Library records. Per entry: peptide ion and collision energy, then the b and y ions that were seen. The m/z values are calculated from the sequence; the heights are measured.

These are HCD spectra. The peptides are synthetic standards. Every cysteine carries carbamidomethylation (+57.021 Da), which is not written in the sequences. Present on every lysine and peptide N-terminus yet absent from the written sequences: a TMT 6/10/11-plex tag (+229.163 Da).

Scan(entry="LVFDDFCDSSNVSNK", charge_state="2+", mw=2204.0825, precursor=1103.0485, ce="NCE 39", masses=np.array([343.2543, 376.2757, 442.3227, 490.3187, 577.3507, 589.3911, 676.4191, 704.4180, 790.4620, 819.4450, 877.4941, 964.5261, 966.5134, 1079.5530, 1126.5441, 1239.5837, 1241.5710, 1328.6030, 1386.6521, 1415.6350, 1501.6791, 1529.6780, 1616.7059, 1628.7463, 1763.7744]), heights=np.array([100.0, 36.0, 60.0, 21.0, 53.0, 15.0, 15.0, 42.0, 9.0, 50.0, 9.0, 25.0, 11.0, 6.0, 3.0, 4.0, 18.0, 4.0, 9.0, 2.0, 6.0, 4.0, 2.0, 2.0, 3.0]), ion=["b1", "y1", "b2", "y2", "y3", "b3", "y4", "b4", "y5", "b5", "y6", "y7", "b6", "y8", "b7", "y9", "b8", "b9", "y10", "b10", "y11", "b11", "y12", "b12", "y13"])

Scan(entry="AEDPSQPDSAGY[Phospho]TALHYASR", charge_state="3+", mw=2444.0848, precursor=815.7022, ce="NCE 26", masses=np.array([175.1190, 262.1510, 301.2073, 317.1588, 333.1881, 373.7008, 409.2194, 430.2499, 459.7432, 496.2514, 545.2769, 581.2581, 609.7688, 633.3104, 642.3297, 645.2874, 688.8033, 729.3616, 746.3944, 794.8432, 817.4315, 857.4202, 858.8725, 918.4792, 950.9149, 975.4276, 1056.9592, 1069.4999, 1092.4778, 1156.5320, 1161.5089, 1218.5303, 1227.5691, 1289.5674, 1376.5995, 1491.6263, 1588.6792]), heights=np.array([4.0, 6.0, 2.0, 8.0, 11.0, 7.0, 3.0, 2.0, 5.0, 18.0, 55.0, 4.0, 17.0, 21.0, 3.0, 13.0, 26.0, 12.0, 11.0, 100.0, 10.0, 97.0, 3.0, 12.0, 26.0, 9.0, 5.0, 8.0, 6.0, 5.0, 6.0, 22.0, 7.0, 6.0, 6.0, 3.0, 14.0]), ion=["y1", "y2", "b1", "y5++", "y3", "y6++", "y7++", "b2", "y8++", "y4", "b3", "y9++", "y10++", "y5", "b4", "y11++", "y12++", "b5", "y6", "y14++", "y7", "b6", "y15++", "y8", "y17++", "b16++", "b17++", "b8", "b18++", "b9", "y9", "y10", "b10", "y11", "y12", "y13", "y14"])

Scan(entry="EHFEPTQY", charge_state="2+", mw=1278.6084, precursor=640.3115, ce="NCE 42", masses=np.array([182.0812, 310.1397, 359.2128, 386.6950, 435.2214, 496.2717, 643.3401, 772.3827, 869.4355]), heights=np.array([8.0, 3.0, 44.0, 7.0, 4.0, 100.0, 31.0, 29.0, 2.0]), ion=["y1", "y2", "b1", "b4++", "b5++", "b2", "b3", "b4", "b5"])

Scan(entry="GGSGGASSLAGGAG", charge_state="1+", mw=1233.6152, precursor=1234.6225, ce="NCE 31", masses=np.array([287.1917, 344.2131, 431.2452, 488.2666, 545.2881, 616.3252, 703.3572, 790.3893, 903.4733, 974.5104, 1031.5319, 1088.5533]), heights=np.array([23.0, 25.0, 30.0, 29.0, 37.0, 57.0, 59.0, 100.0, 88.0, 50.0, 22.0, 18.0]), ion=["b1", "b2", "b3", "b4", "b5", "b6", "b7", "b8", "b9", "b10", "b11", "b12"])

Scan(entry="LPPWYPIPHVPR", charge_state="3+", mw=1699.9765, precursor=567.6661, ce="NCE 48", masses=np.array([175.1190, 254.6532, 272.1717, 303.1795, 343.2543, 371.2401, 440.3070, 508.2990, 537.3598, 605.3518, 718.4359, 723.4391, 815.4886, 886.5024]), heights=np.array([11.0, 10.0, 26.0, 5.0, 100.0, 10.0, 15.0, 8.0, 1.0, 29.0, 2.0, 12.0, 11.0, 2.0]), ion=["y1", "y4++", "y2", "y5++", "b1", "y3", "b2", "y4", "b3", "y5", "y6", "b4", "y7", "b5"])

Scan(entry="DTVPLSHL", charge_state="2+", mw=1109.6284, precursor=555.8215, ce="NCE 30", masses=np.array([269.1608, 345.1971, 356.1928, 446.2448, 490.2741, 545.3132, 566.3297, 642.3660, 755.4501, 842.4821]), heights=np.array([74.0, 10.0, 31.0, 10.0, 68.0, 69.0, 21.0, 8.0, 51.0, 100.0]), ion=["y2", "b1", "y3", "b2", "b7++", "b3", "y5", "b4", "b5", "b6"])

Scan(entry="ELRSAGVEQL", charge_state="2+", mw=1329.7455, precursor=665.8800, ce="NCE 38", masses=np.array([132.1019, 260.1605, 359.2128, 393.7372, 422.2479, 471.7821, 472.2969, 536.3034, 600.3327, 628.3979, 843.4886, 859.4632, 942.5570, 972.5472, 1071.5996]), heights=np.array([10.5, 15.8, 21.1, 5.3, 15.8, 15.8, 10.5, 100.0, 73.7, 5.3, 5.3, 10.5, 10.5, 21.1, 21.1]), ion=["y1", "y2", "b1", "b5++", "b6++", "b7++", "b2", "b8++", "b9++", "b3", "b6", "y8", "b7", "y9", "b8"])

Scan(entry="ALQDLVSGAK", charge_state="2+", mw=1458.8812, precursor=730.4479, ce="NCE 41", masses=np.array([301.2073, 376.2757, 414.2914, 447.3128, 504.3343, 542.3500, 591.3663, 657.3769, 690.4348, 770.4610, 803.5188, 869.5294, 918.5458, 956.5614, 1013.5829, 1046.6044, 1084.6200, 1159.6884]), heights=np.array([70.0, 26.0, 34.0, 10.0, 21.0, 18.0, 40.0, 100.0, 16.0, 29.0, 14.0, 12.0, 7.0, 4.0, 3.0, 3.0, 2.0, 2.0]), ion=["b1", "y1", "b2", "y2", "y3", "b3", "y4", "b4", "y5", "b5", "y6", "b6", "y7", "b7", "b8", "y8", "b9", "y9"])